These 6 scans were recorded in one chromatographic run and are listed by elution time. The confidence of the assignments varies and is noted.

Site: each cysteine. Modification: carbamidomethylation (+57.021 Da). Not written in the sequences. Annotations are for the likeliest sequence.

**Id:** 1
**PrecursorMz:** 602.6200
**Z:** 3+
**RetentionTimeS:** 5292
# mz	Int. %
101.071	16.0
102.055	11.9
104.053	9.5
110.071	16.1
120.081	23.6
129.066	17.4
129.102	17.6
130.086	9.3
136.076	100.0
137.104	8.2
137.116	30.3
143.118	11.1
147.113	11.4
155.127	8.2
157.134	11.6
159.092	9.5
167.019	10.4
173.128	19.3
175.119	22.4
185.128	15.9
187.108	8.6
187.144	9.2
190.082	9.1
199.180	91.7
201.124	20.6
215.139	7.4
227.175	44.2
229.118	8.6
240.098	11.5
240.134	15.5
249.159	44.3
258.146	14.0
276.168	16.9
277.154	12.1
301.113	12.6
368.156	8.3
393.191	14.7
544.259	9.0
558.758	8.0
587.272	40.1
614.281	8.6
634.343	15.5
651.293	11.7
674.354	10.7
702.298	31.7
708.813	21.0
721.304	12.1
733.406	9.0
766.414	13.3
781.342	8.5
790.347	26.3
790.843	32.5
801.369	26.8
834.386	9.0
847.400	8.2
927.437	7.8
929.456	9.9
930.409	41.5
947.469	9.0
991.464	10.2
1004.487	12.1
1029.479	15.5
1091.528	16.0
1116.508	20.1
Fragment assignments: [(175.119, "y(1) +R"), (393.191, "y(3) +SM"), (587.272, "y(5) +GH"), (702.298, "y(6) +D"), (801.369, "y(7) +V"), (930.409, "y(8) +E"), (1029.479, "y(9) +V"), (1116.508, "y(10) +S"), (558.758, "y(10)++"), (651.293, "y(12)++ +GQ"), (708.813, "y(13)++ +N(+0.98)"), (790.347, "y(14)++ +Y"), (227.175, "b(2) +IL"), (614.281, "y(11)-NH3++"), (781.342, "y(14)-H2O++"), (199.180, "a(2)"), (187.108, "SV internal"), (201.124, "VE-CO internal"), (229.118, "VE internal"), (249.159, "LY-CO internal"), (277.154, "LY internal"), (301.113, "N(+0.98)GQ internal"), (101.071, "immonium Q"), (102.055, "immonium E"), (104.053, "immonium M"), (110.071, "immonium H"), (136.076, "immonium Y"), (790.843, "y(14)++ iso1")]
Match: ILYN(+0.98)GQSVEVDGHSMR (prob. 0.98)
Chemical formula: C76H120N22O27S
Calculated mass: 1804.8414 Da
Mass error: -1.8 ppm
Protein match: Receptor-type tyrosine-protein phosphatase F (PTPRF, P10586)
Position in protein: 1046-1061
Observed mass: 1804.838 Da
Stretches of unproven order: G5-Q6, G12-H13, S14-M15

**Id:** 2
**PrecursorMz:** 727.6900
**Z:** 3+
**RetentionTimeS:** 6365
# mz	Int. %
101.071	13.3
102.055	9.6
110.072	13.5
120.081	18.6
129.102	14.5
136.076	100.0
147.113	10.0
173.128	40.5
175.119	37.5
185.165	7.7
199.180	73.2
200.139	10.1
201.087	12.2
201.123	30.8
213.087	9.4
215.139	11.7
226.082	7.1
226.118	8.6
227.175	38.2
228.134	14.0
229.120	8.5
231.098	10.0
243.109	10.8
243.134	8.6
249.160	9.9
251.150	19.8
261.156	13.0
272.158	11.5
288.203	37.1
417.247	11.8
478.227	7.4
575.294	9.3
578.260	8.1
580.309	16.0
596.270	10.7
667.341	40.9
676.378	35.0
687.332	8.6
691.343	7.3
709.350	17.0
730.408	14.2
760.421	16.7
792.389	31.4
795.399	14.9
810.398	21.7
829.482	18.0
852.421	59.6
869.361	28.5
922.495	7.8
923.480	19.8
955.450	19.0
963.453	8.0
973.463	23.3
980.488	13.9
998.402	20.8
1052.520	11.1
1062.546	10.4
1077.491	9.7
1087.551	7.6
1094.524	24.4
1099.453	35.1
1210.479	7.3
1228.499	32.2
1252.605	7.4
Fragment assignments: [(175.119, "y(1) +R"), (288.203, "y(2) +I"), (417.247, "y(3) +E"), (580.309, "y(4) +Y"), (667.341, "y(5) +S"), (795.399, "y(6) +Q"), (852.421, "y(7) +G"), (980.488, "y(8) +Q"), (1094.524, "y(9) +N"), (251.150, "b(2) +LH"), (596.270, "b(5) +DET"), (709.350, "b(6) +L"), (810.398, "b(7) +T"), (973.463, "b(8) +Y"), (963.453, "y(8)-NH3"), (1077.491, "y(9)-NH3"), (578.260, "b(5)-H2O"), (691.343, "b(6)-H2O"), (792.389, "b(7)-H2O"), (955.450, "b(8)-H2O"), (478.227, "b(8)-H2O++"), (200.139, "LN-CO internal"), (213.087, "ET-H2O internal"), (215.139, "TL internal"), (228.134, "LN internal"), (231.098, "ET internal"), (243.109, "NQ internal"), (243.134, "EI internal"), (101.071, "immonium Q"), (102.055, "immonium E"), (110.072, "immonium H"), (136.076, "immonium Y")]
Match: LHDETLTYLNQGQSYEIR at M+1 (prob. 0.90)
Chemical formula: C95H146N26O33
Calculated mass: 2179.0546 Da
Observed mass: 2180.048 Da (M+1 peak)
Stretches of unproven order: L1-H2, D3-T5

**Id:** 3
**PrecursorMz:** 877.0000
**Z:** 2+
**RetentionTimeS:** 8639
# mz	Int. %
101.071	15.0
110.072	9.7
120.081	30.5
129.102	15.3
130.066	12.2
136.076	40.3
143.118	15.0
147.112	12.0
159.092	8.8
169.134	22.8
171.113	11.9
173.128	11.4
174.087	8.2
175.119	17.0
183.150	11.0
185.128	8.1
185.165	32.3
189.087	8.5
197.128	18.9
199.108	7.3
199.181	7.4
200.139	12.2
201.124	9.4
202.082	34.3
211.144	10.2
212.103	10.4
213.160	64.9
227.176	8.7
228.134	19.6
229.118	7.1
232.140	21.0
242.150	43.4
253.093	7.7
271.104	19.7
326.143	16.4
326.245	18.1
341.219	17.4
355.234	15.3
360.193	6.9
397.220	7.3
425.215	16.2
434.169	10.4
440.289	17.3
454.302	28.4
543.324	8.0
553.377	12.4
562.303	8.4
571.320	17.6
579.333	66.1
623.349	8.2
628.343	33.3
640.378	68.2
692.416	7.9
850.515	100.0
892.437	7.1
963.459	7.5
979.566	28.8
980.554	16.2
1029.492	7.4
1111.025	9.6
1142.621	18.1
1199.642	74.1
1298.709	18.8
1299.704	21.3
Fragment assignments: [(175.119, "y(1) +R"), (232.140, "y(2) +G"), (543.324, "y(5) +PTI"), (640.378, "y(6) +P"), (850.515, "y(8) +PL"), (979.566, "y(9) +E"), (1142.621, "y(10) +Y"), (1199.642, "y(11) +G"), (1298.709, "y(12) +V"), (213.160, "b(2) +VL"), (326.245, "b(3) +I"), (454.302, "b(4) +Q"), (553.377, "b(5) +V"), (623.349, "y(6)-NH3"), (185.165, "a(2)"), (143.118, "IG-CO internal"), (171.113, "IG internal"), (183.150, "PL-CO internal"), (199.108, "PT internal"), (199.181, "LI-CO internal"), (200.139, "QV-CO internal"), (211.144, "PL internal"), (227.176, "LI internal"), (228.134, "QV internal"), (242.150, "IQ internal"), (341.219, "IQV internal"), (355.234, "LIQ internal"), (101.071, "immonium Q"), (136.076, "immonium Y"), (1299.704, "y(12) iso1")]
Match: VLIQVGYEPLPPTIGR at M+1 (prob. 0.90)
Chemical formula: C82H134N20O22
Calculated mass: 1750.9982 Da
Protein match: Mitochondrial carrier homolog 2 (MTCH2, Q9Y6C9)
Position in protein: 26-41
Observed mass: 1751.985 Da (M+1 peak)
Stretches of unproven order: V1-L2, P9-L10, P12-I14

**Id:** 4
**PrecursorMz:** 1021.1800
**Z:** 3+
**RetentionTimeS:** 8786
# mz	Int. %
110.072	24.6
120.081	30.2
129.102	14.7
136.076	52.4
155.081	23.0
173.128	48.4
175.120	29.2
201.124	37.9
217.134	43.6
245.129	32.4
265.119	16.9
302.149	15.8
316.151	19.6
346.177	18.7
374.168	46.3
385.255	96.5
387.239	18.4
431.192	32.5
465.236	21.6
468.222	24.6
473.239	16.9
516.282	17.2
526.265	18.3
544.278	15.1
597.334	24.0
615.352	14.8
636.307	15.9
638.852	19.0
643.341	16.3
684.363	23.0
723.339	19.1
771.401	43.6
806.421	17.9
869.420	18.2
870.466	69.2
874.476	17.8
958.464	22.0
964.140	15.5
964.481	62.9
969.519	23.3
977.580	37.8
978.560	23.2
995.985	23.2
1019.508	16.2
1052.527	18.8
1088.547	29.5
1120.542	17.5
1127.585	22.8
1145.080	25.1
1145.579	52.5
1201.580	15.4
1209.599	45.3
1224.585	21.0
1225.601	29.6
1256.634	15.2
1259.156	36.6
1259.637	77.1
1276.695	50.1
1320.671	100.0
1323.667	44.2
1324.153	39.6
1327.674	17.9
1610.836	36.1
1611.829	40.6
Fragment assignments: [(175.120, "y(1) +R"), (385.255, "y(3) +PI"), (597.334, "y(5) +PD"), (684.363, "y(6) +S"), (771.401, "y(7) +S"), (870.466, "y(8) +V"), (969.519, "y(9) +V"), (1127.585, "y(11) +SA"), (1256.634, "y(12) +E"), (1327.674, "y(13) +A"), (1610.836, "y(16) +PSV"), (995.985, "y(19)++ +NEH"), (1052.527, "y(20)++ +L"), (1145.080, "y(22)++ +NA"), (1209.599, "y(23)++ +E"), (1259.156, "y(24)++ +V"), (1323.667, "y(25)++ +E"), (964.140, "y(27)+++ +PF"), (544.278, "b(5)"), (643.341, "b(6) +V"), (1145.579, "b(22)++"), (526.265, "b(5)-H2O"), (869.420, "b(8)-NH3"), (958.464, "b(18)-H2O++"), (516.282, "a(5)"), (615.352, "a(6)"), (155.081, "GP internal"), (217.134, "PF-CO internal"), (245.129, "PF internal"), (302.149, "GPF internal"), (374.168, "PFE internal"), (431.192, "GPFE internal"), (473.239, "PFEV internal"), (110.072, "immonium H"), (120.081, "immonium F"), (964.481, "y(27)+++ iso1"), (1611.829, "y(16) iso1")]
Match: IGPFEVENALNEHPSVAESAVVSSPDPIR at M+1 (prob. 0.85) or other (prob. 0.15)
Chemical formula: C134H210N36O46
Calculated mass: 3059.5200 Da
Protein match: Acyl-coenzyme A synthetase ACSM3, mitochondrial (ACSM3, Q53FZ2)
Position in protein: 488-516
Observed mass: 3060.518 Da (M+1 peak)
Stretches of unproven order: I1-G2, P3-F4, N8-A9, N11-H13, P14-V16, S19-A20, P25-D26, P27-I28

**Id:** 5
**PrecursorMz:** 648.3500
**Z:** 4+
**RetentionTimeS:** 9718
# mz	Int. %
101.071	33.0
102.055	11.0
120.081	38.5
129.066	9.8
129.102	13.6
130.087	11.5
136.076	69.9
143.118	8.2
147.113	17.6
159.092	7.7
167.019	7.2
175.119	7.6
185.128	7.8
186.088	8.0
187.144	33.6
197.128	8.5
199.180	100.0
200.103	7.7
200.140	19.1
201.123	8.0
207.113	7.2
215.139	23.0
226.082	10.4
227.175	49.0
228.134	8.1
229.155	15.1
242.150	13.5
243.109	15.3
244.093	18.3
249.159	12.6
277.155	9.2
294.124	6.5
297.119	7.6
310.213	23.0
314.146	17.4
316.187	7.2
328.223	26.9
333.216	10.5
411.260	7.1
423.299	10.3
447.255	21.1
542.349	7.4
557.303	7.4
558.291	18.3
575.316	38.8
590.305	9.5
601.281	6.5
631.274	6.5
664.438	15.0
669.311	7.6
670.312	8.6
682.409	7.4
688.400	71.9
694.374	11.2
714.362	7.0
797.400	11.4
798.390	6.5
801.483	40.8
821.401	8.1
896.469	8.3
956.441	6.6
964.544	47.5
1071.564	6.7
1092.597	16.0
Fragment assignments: [(147.113, "y(1) +K"), (333.216, "y(3) +SV"), (447.255, "y(4) +N"), (575.316, "y(5) +Q"), (688.400, "y(6) +L"), (801.483, "y(7) +L"), (964.544, "y(8) +Y"), (1092.597, "y(9) +Q"), (227.175, "b(2) +II"), (328.223, "b(3) +T"), (542.349, "b(5) +IT"), (1071.564, "b(10)"), (129.102, "y(1)-H2O"), (130.087, "y(1)-NH3"), (229.155, "y(2)-NH3"), (316.187, "y(3)-NH3"), (557.303, "y(5)-H2O"), (558.291, "y(5)-NH3"), (310.213, "b(3)-H2O"), (423.299, "b(4)-H2O"), (682.409, "b(7)-H2O"), (199.180, "a(2)"), (187.144, "IT-CO internal"), (197.128, "IT-H2O internal"), (200.103, "AQ internal"), (215.139, "IT internal"), (242.150, "QI internal"), (243.109, "QN internal"), (244.093, "QD internal"), (249.159, "YL-CO internal"), (277.155, "YL internal"), (101.071, "immonium Q"), (136.076, "immonium Y")]
Match: IITITGTQDQIQN(+0.98)AQYLLQNSVK (prob. 0.30) or IITITGTQDQIQ(+0.98)NAQYLLQNSVK (prob. 0.30) or IITITGTQDQIQNAQYLLQNSVK at M+1 (prob. 0.25) or IITITGTQDQ(+0.98)IQNAQYLLQNSVK (prob. 0.05)
Protein match: Heterogeneous nuclear ribonucleoprotein K (HNRNPK, P61978)
Position in protein: 434-456
Observed mass: 2589.371 Da

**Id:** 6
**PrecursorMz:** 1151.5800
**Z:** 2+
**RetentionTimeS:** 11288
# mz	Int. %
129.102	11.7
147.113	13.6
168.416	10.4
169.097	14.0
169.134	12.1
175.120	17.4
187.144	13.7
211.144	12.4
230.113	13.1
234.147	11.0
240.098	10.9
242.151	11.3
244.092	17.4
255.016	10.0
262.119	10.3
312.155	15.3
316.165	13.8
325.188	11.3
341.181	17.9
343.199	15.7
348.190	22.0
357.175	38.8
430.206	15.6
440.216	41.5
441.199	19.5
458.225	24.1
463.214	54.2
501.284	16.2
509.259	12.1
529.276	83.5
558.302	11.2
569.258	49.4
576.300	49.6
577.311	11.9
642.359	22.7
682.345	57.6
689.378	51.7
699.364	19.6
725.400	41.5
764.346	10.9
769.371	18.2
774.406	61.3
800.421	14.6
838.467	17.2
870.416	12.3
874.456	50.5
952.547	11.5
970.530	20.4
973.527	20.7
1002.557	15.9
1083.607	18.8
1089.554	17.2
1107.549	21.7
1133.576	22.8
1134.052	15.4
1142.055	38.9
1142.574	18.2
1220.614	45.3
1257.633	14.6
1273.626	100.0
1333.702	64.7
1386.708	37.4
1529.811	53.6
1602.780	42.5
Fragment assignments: [(147.113, "y(1) +K"), (234.147, "y(2) +S"), (348.190, "y(3) +N"), (463.214, "y(4) +D"), (576.300, "y(5) +L"), (689.378, "y(6) +L"), (874.456, "y(8) +GQ"), (973.527, "y(9) +V"), (1273.626, "y(12) +GQD"), (1386.708, "y(13) +I"), (1602.780, "y(15) +SE"), (230.113, "b(2) +QT"), (343.199, "b(3) +L"), (458.225, "b(4) +D"), (699.364, "b(6) +QL"), (129.102, "y(1)-H2O"), (800.421, "y(7)-NH3"), (325.188, "b(3)-H2O"), (440.216, "b(4)-H2O"), (441.199, "b(4)-NH3"), (569.258, "b(5)-NH3"), (682.345, "b(6)-NH3"), (769.371, "b(7)-NH3"), (1142.055, "precursor-H2O++"), (1142.574, "precursor-NH3++"), (242.151, "QL internal"), (244.092, "DQ internal"), (357.175, "LDQ internal")]
Match: QTLDQLSEIGQDVGQLLDNSK at M+1 (prob. 0.90)
Chemical formula: C96H161N27O38
Calculated mass: 2300.1496 Da
Protein match: Utrophin (UTRN, P46939)
Position in protein: 585-605
Observed mass: 2301.145 Da (M+1 peak)
Stretches of unproven order: Q1-T2, Q5-L6, S7-E8, G10-D12, G14-Q15

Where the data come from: The sample is from Homo sapiens. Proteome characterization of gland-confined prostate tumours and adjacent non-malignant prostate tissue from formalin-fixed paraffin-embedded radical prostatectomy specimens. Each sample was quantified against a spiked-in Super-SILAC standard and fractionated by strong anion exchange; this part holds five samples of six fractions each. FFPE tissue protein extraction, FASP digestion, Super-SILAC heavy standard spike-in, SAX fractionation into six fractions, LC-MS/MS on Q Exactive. Experimental condition: material: prostate tissue, formalin-fixed paraffin-embedded; method: Super-SILAC spike-in standard, SAX fractionation, Q Exactive; extract: whole cell protein extract, FASP digest. The proteins underwent trypsin digestion. Fragment ions were generated by HCD.